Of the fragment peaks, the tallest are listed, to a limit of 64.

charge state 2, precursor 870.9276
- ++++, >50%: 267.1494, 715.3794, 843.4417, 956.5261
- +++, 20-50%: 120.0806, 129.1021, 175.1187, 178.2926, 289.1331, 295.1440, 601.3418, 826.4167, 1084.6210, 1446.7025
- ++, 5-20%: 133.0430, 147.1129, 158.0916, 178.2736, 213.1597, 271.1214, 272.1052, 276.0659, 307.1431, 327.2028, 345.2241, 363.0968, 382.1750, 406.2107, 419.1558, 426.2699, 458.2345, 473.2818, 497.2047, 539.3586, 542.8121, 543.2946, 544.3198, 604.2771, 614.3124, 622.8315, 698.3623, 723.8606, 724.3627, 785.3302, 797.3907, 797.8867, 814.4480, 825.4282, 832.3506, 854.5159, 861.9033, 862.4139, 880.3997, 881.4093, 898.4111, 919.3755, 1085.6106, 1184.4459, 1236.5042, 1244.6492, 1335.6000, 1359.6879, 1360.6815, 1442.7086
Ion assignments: 120.0806 is imm F, 133.0430 is imm C(cam), 158.0916 is y1-NH3, 175.1187 is y1, 267.1494 is a2, 276.0659 is int DC(cam), 289.1331 is int C(cam)K, 295.1440 is b2, 345.2241 is y3, 363.0968 is int SDC(cam), 382.1750 is b3, 473.2818 is y4, 497.2047 is b4, 542.8121 is y10(2+), 544.3198 is y5, 601.3418 is y6, 614.3124 is y11-NH3(2+), 622.8315 is y11(2+), 698.3623 is y7-NH3, 715.3794 is y7, 723.8606 is y13(2+), 724.3627 is y13(2+)+i, 785.3302 is b6, 797.3907 is y14(2+), 797.8867 is y14(2+)+i, 826.4167 is y8-NH3, 843.4417 is y8, 862.4139 is precursor-NH3(2+), 880.3997 is b7-H2O, 898.4111 is b7, 956.5261 is y9, 1084.6210 is y10, 1244.6492 is y11, 1359.6879 is y12, 1360.6815 is y12+i, 1446.7025 is y13
Peptide matches:
1. FFSDC(cam)KIQNGAQGIR [secure]
PTMs: carbamidomethylation on C5
Formula: C75H117N23O23S
Monoisotopic mass: 1739.8413 Da
Error: -0.4 ppm
Bond coverage: 13 of 14
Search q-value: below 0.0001
Protein's organism: Mus musculus
Observed mass: 1739.841 Da
Order not shown by the fragments: G13-I14

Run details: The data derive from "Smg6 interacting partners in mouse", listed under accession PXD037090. In terms of species, the sample is from Mus musculus. The peptides result from digestion with trypsin. Run on LTQ Orbitrap Elite, fragmented with HCD.